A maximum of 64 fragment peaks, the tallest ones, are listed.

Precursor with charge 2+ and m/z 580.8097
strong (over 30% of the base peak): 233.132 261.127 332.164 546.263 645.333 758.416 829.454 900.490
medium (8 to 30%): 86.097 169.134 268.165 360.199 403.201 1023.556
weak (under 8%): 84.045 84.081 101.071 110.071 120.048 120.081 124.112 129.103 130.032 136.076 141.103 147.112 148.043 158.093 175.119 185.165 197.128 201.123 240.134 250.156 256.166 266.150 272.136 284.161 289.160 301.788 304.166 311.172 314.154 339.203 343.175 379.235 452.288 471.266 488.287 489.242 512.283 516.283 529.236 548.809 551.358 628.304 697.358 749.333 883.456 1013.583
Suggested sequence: M[Oxidation]IAALVGEANR
P(correct): 99%
Mods: oxidation on M1 | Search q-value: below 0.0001 | From protein: DDHD domain-containing protein (SMACR_08800, A0A8S8ZF57) | Organism: Sordaria macrospora | Observed mass: 1159.605 Da
Fragment annotation:
* 84.045 = immonium E-H2O
* 86.097 = immonium L/I
* 120.048 = a1
* 158.093 = y1-NH3
* 175.119 = y1
* 197.128 = b2-CH4SO
* 233.132 = a2
* 256.166 = internal IAA
* 261.127 = b2
* 268.165 = b3-CH4SO
* 272.136 = y2-NH3
* 289.160 = y2
* 304.166 = a3
* 314.154 = b3-H2O
* 332.164 = b3
* 339.203 = b4-CH4SO
* 343.175 = y3-NH3
* 360.199 = y3
* 403.201 = b4
* 452.288 = b5-CH4SO
* 488.287 = a5
* 489.242 = y4
* 516.283 = b5
* 529.236 = y5-NH3
* 546.263 = y5
* 548.809 = p-CH4SO^2+
* 551.358 = b6-CH4SO
* 628.304 = y6-NH3
* 645.333 = y6
* 758.416 = y7
* 829.454 = y8
* 883.456 = y9-NH3
* 900.490 = y9
* 1013.583 = y10

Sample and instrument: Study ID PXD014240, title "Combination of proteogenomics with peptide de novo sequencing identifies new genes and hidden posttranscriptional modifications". The sample was taken from Sordaria macrospora. Recorded for this sample: strain: R19027 (wild type); genotype: wild type; genome: PRJNA391581; material: mycelium; time: 7 days; medium: BMM liquid medium; method: trypsin digestion, pH 8. Protease for the digest: trypsin.